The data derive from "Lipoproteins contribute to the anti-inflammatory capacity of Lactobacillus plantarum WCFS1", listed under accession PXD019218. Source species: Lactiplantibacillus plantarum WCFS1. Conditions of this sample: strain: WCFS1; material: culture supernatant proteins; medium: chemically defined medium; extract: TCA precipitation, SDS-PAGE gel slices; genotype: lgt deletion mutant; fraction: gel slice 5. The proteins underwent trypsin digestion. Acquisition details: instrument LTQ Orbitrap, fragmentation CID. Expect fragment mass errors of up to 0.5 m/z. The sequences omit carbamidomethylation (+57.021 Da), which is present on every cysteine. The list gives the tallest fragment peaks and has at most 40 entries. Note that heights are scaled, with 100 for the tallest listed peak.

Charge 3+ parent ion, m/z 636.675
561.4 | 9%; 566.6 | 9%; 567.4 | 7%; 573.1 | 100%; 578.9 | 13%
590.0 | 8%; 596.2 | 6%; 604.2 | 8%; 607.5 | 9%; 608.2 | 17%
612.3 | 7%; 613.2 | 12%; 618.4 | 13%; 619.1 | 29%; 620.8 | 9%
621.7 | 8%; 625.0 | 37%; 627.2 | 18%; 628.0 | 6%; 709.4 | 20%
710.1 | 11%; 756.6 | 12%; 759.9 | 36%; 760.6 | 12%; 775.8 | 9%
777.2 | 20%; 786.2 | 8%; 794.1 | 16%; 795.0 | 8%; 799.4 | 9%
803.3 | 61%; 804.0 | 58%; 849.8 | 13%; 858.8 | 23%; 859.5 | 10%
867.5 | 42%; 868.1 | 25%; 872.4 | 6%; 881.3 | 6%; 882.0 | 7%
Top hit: SSQSTTTSKQVERELVK
Estimated confidence: secure
PTMs: none | Theoretical neutral mass: 1906.9960 Da | Explained intensity: 22% | Backbone bonds with an ion: 4 of 16 | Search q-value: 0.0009 | From protein: DNA-entry nuclease (endA, F9URZ6) | Protein positions: 287-303
Annotated peaks: y12(2+) (709.4); y13(2+) (759.9); y14(2+) (803.3); y15(2+) (867.5)